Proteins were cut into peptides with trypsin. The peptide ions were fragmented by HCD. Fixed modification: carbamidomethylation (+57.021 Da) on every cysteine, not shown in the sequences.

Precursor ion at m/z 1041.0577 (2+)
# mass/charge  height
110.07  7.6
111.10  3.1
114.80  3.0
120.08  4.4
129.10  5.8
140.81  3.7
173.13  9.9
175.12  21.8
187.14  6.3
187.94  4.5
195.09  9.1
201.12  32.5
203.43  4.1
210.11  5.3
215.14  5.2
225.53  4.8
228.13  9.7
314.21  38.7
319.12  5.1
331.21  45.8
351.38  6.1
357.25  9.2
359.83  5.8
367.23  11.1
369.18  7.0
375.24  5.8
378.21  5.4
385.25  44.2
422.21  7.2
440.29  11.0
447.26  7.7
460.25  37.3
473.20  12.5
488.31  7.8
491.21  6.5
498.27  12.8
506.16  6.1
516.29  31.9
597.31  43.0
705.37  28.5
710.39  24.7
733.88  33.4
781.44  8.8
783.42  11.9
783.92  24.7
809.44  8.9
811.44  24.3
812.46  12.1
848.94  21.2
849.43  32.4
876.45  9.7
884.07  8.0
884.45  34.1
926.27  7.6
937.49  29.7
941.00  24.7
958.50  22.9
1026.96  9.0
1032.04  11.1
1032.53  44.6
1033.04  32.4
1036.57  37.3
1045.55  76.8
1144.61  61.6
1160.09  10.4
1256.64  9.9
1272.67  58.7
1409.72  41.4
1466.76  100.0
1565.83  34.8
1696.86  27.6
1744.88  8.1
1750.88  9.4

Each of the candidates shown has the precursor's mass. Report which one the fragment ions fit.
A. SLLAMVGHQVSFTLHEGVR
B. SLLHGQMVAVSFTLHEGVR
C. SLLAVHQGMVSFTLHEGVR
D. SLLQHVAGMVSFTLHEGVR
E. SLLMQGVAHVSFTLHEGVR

SLLAMVGHQVSFTLHEGVR (A). Matches (b and y ions) = 28 for A, 16 for B, 19 for C, 16 for D and 16 for E.

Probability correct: 99%
Labelled peaks: 1466.76 (y13), 1045.55 (y9), 1144.61 (y10), 1272.67 (y11), 331.21 (y3), 1032.53 (parent-NH3++), 385.25 (b4), 597.31 (y5), 1409.72 (y12), 314.21 (b3), 1036.57 (b10), 460.25 (y4), 1565.83 (y14), 884.45 (y16++), 733.88 (y13++), 201.12 (b2), 849.43 (y15++ iso1), 516.29 (b5), 937.49 (b9), 705.37 (y12++), 1696.86 (y15), 941.00 (y17++), 710.39 (y6), 811.44 (y7), 958.50 (y8), 175.12 (y1), 848.94 (y15++), 498.27 (b5-H2O), 783.42 (y14++), 367.23 (b4-H2O), 1032.04 (parent-H2O++), 173.13 (a2), 228.13 (int(QV)), 1750.88 (b16), 357.25 (a4), 195.09 (int(GH)), 809.44 (b8), 781.44 (a8), 110.07 (imm(H)), 422.21 (int(VGHQ)), 187.14 (int(TL-CO)), 215.14 (int(TL)), 120.08 (imm(F))